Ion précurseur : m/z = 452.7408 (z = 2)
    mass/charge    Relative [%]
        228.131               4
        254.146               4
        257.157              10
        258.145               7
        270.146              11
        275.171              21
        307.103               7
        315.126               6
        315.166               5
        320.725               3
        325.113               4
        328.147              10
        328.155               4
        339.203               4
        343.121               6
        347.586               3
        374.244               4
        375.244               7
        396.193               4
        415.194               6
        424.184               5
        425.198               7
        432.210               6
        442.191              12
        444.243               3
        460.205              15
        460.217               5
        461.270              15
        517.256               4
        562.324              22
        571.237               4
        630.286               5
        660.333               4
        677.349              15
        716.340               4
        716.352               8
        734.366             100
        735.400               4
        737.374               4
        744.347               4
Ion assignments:
mz,ion
228.131,b3
258.145,y2-NH3
275.171,y2
315.166,internal SVQ
374.244,y3
444.243,y4-NH3
461.270,y4
562.324,y5
660.333,y6-NH3
677.349,y6
716.352,y7-H2O
734.366,y7
Best match: GIGDTSVQK
Estimated probability: 0.99
Modifications: none | Formula: C37H65N11O15 | Calculated monoisotopic mass: 903.4662 Da | Cleavages seen: 6 of 8 | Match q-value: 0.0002 | Order not fixed by the main ion series: G1-I2, Q8-K9

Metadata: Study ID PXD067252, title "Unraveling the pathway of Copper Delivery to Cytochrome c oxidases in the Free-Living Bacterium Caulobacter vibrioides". The sample comes from Caulobacter vibrioides NA1000. The sample: strain: NA1000; material: whole cells. Proteins were cut into peptides with trypsin. The experiment used timsTOF Pro as its mass spectrometer.